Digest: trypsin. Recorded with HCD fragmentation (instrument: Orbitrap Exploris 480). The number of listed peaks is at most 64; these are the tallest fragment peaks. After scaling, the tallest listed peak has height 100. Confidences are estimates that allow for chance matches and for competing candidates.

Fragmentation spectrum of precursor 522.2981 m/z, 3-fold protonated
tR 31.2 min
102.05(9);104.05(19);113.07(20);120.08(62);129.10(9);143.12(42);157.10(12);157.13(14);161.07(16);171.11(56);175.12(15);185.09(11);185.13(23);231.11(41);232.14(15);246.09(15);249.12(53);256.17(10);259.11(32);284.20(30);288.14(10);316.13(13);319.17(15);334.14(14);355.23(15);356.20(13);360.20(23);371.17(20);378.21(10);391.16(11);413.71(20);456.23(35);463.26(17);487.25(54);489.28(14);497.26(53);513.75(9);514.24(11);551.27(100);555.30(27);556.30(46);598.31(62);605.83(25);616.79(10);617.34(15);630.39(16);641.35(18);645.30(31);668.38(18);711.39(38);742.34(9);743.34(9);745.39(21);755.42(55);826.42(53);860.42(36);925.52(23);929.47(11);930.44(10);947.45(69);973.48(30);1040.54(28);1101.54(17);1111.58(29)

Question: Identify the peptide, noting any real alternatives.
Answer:
#1 VALAVADGLSLVHGSR (0.99)

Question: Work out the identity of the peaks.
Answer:
143.12 a2
171.11 b2
175.12 y1
256.17 ALA internal
284.20 b3
319.17 y3
355.23 b4
378.21 y7^2+
456.23 y4
463.26 y9^2+
489.28 y15^3+
555.30 y5
556.30 y11^2+
605.83 y12^2+
641.35 y13^2+
668.38 y6
755.42 y7
925.52 y9
1040.54 y10
1111.58 y11
Likely co-fragmented peptide: EFGMGAFDLTHQGR, 3+, precursor 522.58. Ions: y2 232.14, b3 334.14, y3 360.20, y4 497.26, y5 598.31, y6 711.39, y7 826.42, y8 973.48, y10 1101.54